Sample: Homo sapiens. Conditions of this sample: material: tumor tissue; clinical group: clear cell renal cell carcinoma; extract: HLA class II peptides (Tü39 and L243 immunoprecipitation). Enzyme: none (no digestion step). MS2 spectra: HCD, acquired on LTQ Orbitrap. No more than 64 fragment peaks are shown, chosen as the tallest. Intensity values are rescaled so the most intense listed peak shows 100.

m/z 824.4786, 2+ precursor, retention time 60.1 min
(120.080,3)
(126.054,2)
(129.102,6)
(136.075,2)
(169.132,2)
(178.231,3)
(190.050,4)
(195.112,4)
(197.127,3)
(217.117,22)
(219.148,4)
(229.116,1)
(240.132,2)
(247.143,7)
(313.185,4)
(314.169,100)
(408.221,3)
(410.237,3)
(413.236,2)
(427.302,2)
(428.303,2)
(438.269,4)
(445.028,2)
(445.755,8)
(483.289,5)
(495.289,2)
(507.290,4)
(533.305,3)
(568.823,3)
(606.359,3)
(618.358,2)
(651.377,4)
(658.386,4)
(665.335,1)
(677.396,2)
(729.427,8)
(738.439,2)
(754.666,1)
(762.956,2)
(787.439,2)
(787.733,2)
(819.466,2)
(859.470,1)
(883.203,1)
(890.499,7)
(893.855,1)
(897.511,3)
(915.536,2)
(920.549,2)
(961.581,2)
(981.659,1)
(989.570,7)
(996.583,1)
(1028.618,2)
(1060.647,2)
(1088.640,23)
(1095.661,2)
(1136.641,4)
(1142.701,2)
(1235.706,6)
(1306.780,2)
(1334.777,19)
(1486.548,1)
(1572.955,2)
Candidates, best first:
- FVPSKVAPAPAAVVPPT [99%]
PTMs: none
Molecular formula: C79H126N18O20
Theoretical neutral mass: 1646.9396 Da
Precursor error: +1.9 ppm
Bond coverage: 9 of 16
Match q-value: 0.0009
Observed mass: 1646.943 Da
Interpreted peaks: y2 +PT (217.117), y3 +P (314.169), y4 +V (413.236), b2 +FV (247.143), b6 (658.386), b7 +A (729.427), b9 +PA (897.511), b11++ +PA (533.305), b12 +A (1136.641), b12++ (568.823), b13 +V (1235.706), b13++ (618.358), b14 +V (1334.777), a2 (219.148), a14 (1306.780), int. VP-CO (169.132), int. PP (195.112), int. VP (197.127), int. APA (240.132), int. PSK (313.185), int. PAPAA (408.221), int. PAAVV (438.269), int. PSKVA (483.289), int. PAPAAV (507.290), immonium F (120.080)